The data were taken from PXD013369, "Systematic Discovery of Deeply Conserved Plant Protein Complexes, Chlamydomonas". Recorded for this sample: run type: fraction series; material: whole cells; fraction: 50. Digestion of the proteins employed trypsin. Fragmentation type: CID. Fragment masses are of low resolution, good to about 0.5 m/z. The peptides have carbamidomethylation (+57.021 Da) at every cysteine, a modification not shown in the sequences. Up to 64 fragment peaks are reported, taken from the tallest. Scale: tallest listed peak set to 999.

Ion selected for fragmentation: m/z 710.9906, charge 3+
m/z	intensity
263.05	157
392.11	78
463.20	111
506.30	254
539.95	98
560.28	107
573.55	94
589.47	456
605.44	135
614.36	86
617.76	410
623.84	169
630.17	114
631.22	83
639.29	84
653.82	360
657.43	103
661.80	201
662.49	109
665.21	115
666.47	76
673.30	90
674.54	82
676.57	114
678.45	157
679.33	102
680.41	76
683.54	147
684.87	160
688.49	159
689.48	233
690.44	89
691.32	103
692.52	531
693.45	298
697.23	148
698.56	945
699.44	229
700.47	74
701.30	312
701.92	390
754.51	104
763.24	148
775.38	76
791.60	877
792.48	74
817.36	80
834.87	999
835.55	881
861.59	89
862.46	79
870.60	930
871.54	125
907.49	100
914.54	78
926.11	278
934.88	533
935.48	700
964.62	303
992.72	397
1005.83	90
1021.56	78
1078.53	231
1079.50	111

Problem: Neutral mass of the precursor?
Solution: Applying (m/z − 1.00728) × 3 yields 2129.950 Da.

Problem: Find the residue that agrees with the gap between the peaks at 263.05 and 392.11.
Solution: With a residue mass of 129.04, glutamate (E) matches the gap of 129.06.

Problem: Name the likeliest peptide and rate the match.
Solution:
1. FDEASGEPTHDKEGNALEGK, 0.99

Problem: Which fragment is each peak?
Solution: 834.87 y16++; 698.56 y13++; 870.60 y17++; 791.60 y15++; 934.88 y18++; 992.72 y19++; 964.62 b18++; 623.84 y18+++; 688.49 y7; 263.05 b2; 763.24 y14++; 463.20 b4; 614.36 y6-NH3; 817.36 y8; 392.11 b3